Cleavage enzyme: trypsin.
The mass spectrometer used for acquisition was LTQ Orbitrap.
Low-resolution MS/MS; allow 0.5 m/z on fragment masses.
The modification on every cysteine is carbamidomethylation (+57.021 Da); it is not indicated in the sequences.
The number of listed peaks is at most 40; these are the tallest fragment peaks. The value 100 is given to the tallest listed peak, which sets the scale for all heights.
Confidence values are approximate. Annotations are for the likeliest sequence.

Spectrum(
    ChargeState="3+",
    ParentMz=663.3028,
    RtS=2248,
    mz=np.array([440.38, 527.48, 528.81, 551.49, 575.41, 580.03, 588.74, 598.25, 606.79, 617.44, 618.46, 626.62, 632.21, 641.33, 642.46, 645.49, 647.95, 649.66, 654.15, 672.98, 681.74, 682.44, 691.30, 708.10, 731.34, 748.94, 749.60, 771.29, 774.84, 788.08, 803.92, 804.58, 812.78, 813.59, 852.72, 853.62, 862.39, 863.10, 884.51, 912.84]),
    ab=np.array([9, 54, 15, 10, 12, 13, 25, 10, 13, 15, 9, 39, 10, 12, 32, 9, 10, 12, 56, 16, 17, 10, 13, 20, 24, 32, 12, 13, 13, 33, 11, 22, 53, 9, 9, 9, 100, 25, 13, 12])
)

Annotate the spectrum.
440.38 y3; 527.48 y4; 626.62 y5; 812.78 y6; 748.94 y12 2+; 862.39 y14 2+; 813.59 y6 13C

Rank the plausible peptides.
YTVQDESHSEWVSCVR[Label:13C(6)] (confidence 0.99)

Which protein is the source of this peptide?
Small ribosomal subunit protein RACK1 (Rack1, P68040), residues 140 to 155.